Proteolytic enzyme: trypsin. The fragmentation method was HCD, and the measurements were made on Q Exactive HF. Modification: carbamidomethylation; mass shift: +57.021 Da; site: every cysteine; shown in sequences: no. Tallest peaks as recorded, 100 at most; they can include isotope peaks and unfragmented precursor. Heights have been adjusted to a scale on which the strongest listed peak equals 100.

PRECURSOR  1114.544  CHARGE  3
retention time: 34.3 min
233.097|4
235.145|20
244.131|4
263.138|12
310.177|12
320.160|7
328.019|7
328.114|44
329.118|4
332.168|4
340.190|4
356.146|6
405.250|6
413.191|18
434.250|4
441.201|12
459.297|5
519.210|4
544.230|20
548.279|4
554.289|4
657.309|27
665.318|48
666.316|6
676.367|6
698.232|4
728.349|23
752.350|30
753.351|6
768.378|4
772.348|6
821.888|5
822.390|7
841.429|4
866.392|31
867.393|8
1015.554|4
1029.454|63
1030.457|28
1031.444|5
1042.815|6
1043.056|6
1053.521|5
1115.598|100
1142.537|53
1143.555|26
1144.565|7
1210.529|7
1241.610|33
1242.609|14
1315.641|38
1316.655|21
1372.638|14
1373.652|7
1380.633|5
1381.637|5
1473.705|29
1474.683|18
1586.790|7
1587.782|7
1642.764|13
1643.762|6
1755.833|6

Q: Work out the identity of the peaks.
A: 310.177 [y(2)+], 665.318 [y(5)+], 752.350 [y(6)+], 866.392 [y(7)+], 1029.454 [y(8)+], 1142.537 [y(9)+], 1241.610 [y(10)+], 1372.638 [y(11)+], 1473.705 [y(12)+], 1586.790 [y(13)+], 263.138 [b(2)+], 320.160 [b(3)+], 548.279 [b(5)+], 676.367 [b(6)+], 1015.554 [b(9)+], 1315.641 [b(12)+], 1642.764 [b(15)+], 821.888 [b(15)++], 1755.833 [b(16)+], 728.349 [y(12)-H2O++], 841.429 [y(14)-H2O++], 235.145 [a(2)+], 233.097 [TM internal], 244.131 [DK internal], 328.114 [PDD internal], 332.168 [TMV internal], 340.190 [PLE internal], 356.146 [PEE internal], 441.201 [PDDI internal], 519.210 [PEEY internal], 329.118 [PDD internal isotope], 666.316 [y(5)+ isotope], 753.351 [y(6)+ isotope], 822.390 [b(15)++ isotope], 867.393 [y(7)+ isotope], 1030.457 [y(8)+ isotope], 1242.609 [y(10)+ isotope], 1316.655 [b(12)+ isotope], 1373.652 [y(11)+ isotope], 1587.782 [y(13)+ isotope], 1643.762 [b(15)+ isotope]

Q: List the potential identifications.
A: VYGIDKPLEEGNPDDILTMVIYNSPEEYK [very strong, 99%]

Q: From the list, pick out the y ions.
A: y2, y5, y6, y7, y8, y9, y10, y11, y12 and y13.